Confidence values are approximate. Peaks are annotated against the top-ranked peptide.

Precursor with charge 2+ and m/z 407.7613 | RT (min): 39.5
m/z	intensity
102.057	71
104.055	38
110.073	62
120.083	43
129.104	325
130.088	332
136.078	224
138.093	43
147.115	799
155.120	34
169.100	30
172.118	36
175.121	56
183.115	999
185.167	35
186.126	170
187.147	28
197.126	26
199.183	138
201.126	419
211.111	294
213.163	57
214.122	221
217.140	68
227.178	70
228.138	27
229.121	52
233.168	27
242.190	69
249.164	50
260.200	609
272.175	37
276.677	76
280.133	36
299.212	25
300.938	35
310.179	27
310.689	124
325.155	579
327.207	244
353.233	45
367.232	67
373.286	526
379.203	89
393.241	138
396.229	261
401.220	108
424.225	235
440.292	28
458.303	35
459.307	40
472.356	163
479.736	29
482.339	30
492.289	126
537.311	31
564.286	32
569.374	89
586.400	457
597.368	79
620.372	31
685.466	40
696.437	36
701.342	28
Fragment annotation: 147.115 = y1 +K | 260.200 = y2 +I | 373.286 = y3 +I | 472.356 = y4 +V | 586.400 = y5 +N | 685.466 = y6 +V | 229.121 = b2 +EV | 129.104 = y1-H2O | 130.088 = y1-NH3 | 242.190 = y2-H2O | 569.374 = y5-NH3 | 211.111 = b2-H2O | 325.155 = b3-H2O | 424.225 = b4-H2O | 537.311 = b5-H2O | 102.057 = a1 | 201.126 = a2 | 185.167 = internal VI-CO | 186.126 = internal VN-CO | 199.183 = internal II-CO | 213.163 = internal VI | 214.122 = internal VN | 227.178 = internal II | 327.207 = internal NVI | 440.292 = internal NVII
Proposed peptide: EVNVIIK - 99%
Molecular formula: C37H67N9O11 | Monoisotopic mass: 813.4960 Da | Mass error: +14.8 ppm | Source protein: Translation initiation factor IF-2 (infB, A0AAW9JZQ6) | Location: 625-631 | Species: Carnobacterium maltaromaticum | Precursor neutral mass: 813.508 Da | Order not fixed by the main ion series: none

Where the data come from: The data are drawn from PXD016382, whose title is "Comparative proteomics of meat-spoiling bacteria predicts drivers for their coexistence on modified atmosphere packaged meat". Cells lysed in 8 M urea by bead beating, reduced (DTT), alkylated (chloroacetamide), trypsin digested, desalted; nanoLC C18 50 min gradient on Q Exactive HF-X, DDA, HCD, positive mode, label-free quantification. Experimental condition: material: bacterial cells; medium: meat simulation medium; time: exponential growth phase. Proteins were digested with trypsin. Spectra were recorded on Q Exactive HF-X using HCD fragmentation.